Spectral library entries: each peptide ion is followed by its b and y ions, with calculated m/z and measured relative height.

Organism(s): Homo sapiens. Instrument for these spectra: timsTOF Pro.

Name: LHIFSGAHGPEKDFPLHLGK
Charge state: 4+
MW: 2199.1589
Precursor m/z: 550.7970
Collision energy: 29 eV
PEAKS
[251.150,784](b(2)) [317.218,811](y(3)) [332.711,469](y(6)^2)
[364.234,784](b(3)) [454.277,595](y(4)) [511.303,522](b(4))
[567.361,387](y(5)) [640.854,604](y(11)^2) [655.356,270](b(6))
[664.414,595](y(6)) [669.364,342](y(12)^2) [695.349,522](b(13)^2)
[726.393,1000](b(7)) [773.412,532](y(14)^2) [801.923,622](y(15)^2)
[811.482,487](y(7)) [817.410,577](b(15)^2) [845.439,613](y(16)^2)
[873.952,541](b(16)^2) [918.973,414](y(17)^2) [926.509,99](y(8))
[1054.604,297](y(9)) [1633.812,378](b(15))

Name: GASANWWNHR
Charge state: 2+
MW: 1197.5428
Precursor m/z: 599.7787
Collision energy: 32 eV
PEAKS
[287.135,87](b(4)) [312.178,201](y(2)) [426.221,580](y(3))
[612.300,1000](y(4)) [773.337,163](b(7)) [798.379,375](y(5))
[912.422,215](y(6)) [983.459,90](y(7)) [1024.438,73](b(9))
[1070.491,160](y(8))

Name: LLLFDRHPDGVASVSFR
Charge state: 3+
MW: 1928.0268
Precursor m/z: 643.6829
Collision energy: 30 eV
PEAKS
[227.175,431](b(2)) [340.259,537](b(3)) [448.261,512](b(7)^2)
[517.767,488](y(10)^2) [554.301,756](b(9)^2) [582.812,1000](b(10)^2)
[586.296,699](y(11)^2) [595.320,390](y(5)) [602.355,496](b(5))
[632.346,618](b(11)^2) [664.347,374](y(12)^2) [666.357,618](y(6))
[765.425,398](y(7)) [795.395,545](y(14)^2) [822.447,504](y(8))
[851.937,699](y(15)^2) [895.515,382](b(7)) [1034.526,244](y(10))

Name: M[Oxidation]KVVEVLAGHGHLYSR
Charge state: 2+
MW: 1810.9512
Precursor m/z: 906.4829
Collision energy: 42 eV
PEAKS
[262.151,455](y(2)) [276.138,534](b(2)) [375.206,682](b(3))
[425.214,273](y(3)) [474.274,659](b(4)) [538.298,273](y(4))
[603.317,227](b(5)) [675.357,261](y(5)) [702.385,284](b(6))
[732.379,932](y(6)) [815.470,364](b(7)) [869.438,295](y(7))
[886.507,523](b(8)) [926.459,1000](y(8)) [943.528,114](b(9))
[997.496,341](y(9)) [1080.587,557](b(10)) [1110.580,114](y(10))
[1137.609,295](b(11)) [1209.649,341](y(11)) [1338.691,591](y(12))
[1536.828,341](y(14))

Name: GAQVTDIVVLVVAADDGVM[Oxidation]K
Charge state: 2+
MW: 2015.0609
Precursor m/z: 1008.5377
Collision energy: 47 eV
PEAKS
[257.124,621](b(3)) [294.148,1000](y(2)) [356.193,242](b(4))
[393.217,76](y(3)) [450.238,856](y(4)) [457.241,417](b(5))
[565.265,561](y(5)) [572.267,409](b(6)) [680.292,439](y(6))
[685.352,500](b(7)) [751.329,818](y(7)) [784.420,545](b(8))
[822.366,765](y(8)) [883.488,159](b(9)) [921.435,402](y(9))
[996.572,258](b(10)) [1020.503,409](y(10)) [1095.641,356](b(11))
[1133.587,515](y(11)) [1232.656,455](y(12)) [1331.724,341](y(13))

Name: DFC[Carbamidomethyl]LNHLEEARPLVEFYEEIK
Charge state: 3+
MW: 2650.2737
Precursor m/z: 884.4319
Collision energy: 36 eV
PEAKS
[260.197,494](y(2)) [423.133,407](b(3)) [518.282,975](y(4))
[536.217,1000](b(4)) [650.260,259](b(5)) [693.317,667](b(11)^2)
[747.404,136](y(12)^2) [787.319,531](b(6)) [811.925,629](y(13)^2)
[828.414,123](y(6)) [876.446,864](y(14)^2) [900.403,568](b(7))
[1001.518,766](y(16)^2) [1056.525,395](y(8)) [1067.507,383](b(17)^2)
[1115.081,148](y(18)^2) [1132.028,691](b(18)^2) [1158.488,284](b(9))
[1195.096,457](y(19)^2) [1196.549,617](b(19)^2) [1385.627,309](b(11))

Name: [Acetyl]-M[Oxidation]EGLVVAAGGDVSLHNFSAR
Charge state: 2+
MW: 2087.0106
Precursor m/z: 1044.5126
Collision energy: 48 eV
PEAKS
[319.096,370](b(2)) [333.188,270](y(3)) [376.117,760](b(3))
[480.257,670](y(4)) [489.201,1000](b(4)) [588.270,650](b(5))
[594.299,900](y(5)) [687.338,330](b(6)) [731.358,560](y(6))
[758.375,400](b(7)) [829.412,510](b(8)) [844.442,250](y(7))
[886.434,480](b(9)) [931.474,210](y(8)) [1030.543,520](y(9))
[1202.591,230](y(11)) [1259.613,610](y(12)) [1401.687,440](y(14))
[1500.755,380](y(15))

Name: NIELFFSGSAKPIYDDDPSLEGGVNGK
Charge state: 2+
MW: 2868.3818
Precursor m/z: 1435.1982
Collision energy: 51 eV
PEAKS
[318.177,565](y(3)) [470.261,263](b(4)) [474.267,354](y(5))
[531.289,273](y(6)) [617.329,273](b(5)) [660.331,232](y(7))
[957.500,273](y(10)) [1072.527,252](y(11)) [1187.554,414](y(12))
[1194.615,1000](b(11)) [1675.781,232](y(16))

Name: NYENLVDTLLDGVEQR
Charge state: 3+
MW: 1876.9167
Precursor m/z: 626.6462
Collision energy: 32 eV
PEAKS
[303.178,443](y(2)) [407.156,713](b(3)) [432.220,1000](y(3))
[521.199,365](b(4)) [531.289,261](y(4)) [588.310,809](y(5))
[634.283,852](b(5)) [703.337,852](y(6)) [733.352,426](b(6))
[816.421,383](y(7)) [929.505,496](y(8)) [1030.553,304](y(9))

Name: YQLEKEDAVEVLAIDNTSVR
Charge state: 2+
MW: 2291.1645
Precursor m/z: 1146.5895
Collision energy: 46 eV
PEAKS
[361.219,918](y(3)) [534.256,575](b(4)) [576.310,575](y(5))
[691.337,712](y(6)) [804.421,616](y(7)) [875.458,521](y(8))
[988.542,315](y(9)) [1076.526,808](b(9)) [1087.611,1000](y(10))
[1205.568,658](b(10)) [1216.653,315](y(11))